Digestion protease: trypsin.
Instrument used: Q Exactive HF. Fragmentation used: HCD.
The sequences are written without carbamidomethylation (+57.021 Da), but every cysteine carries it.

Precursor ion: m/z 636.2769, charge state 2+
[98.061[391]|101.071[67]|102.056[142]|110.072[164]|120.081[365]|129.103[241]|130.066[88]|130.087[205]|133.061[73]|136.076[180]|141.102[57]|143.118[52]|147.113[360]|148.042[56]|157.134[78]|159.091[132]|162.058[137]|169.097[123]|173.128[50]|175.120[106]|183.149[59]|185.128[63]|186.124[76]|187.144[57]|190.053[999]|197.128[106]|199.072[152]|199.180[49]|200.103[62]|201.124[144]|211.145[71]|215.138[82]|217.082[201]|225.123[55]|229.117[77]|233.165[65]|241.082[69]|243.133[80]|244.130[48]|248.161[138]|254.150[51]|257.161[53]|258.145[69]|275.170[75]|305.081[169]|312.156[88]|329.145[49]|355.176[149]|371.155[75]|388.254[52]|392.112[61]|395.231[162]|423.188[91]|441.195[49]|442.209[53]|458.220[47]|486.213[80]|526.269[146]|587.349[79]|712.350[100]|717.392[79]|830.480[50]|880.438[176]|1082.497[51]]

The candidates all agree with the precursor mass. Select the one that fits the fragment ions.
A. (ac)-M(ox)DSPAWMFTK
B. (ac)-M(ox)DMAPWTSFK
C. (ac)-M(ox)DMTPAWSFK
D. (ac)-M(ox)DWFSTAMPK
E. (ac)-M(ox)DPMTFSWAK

A, sequence (ac)-M(ox)DSPAWMFTK. Count of matched b and y ions: 10 for A, 4 for B, 4 for C, 4 for D and 4 for E.

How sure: 99%
Identified fragments:
y1: 147.113
y2: 248.161
y3: 395.231
y4: 526.269
y5: 712.350
y7: 880.438
y9: 1082.497
b1: 190.053
b2: 305.081
b3: 392.112
y1-H2O: 129.103
y1-NH3: 130.087
b2-CH4SO: 241.082
a1: 162.058
internal-PA-CO: 141.102
internal-PA: 169.097
internal-PAW: 355.176
internal-DSPA: 371.155
internal-SPAW: 442.209
internal-PAWM: 486.213
imm. F: 120.081
imm. W: 159.091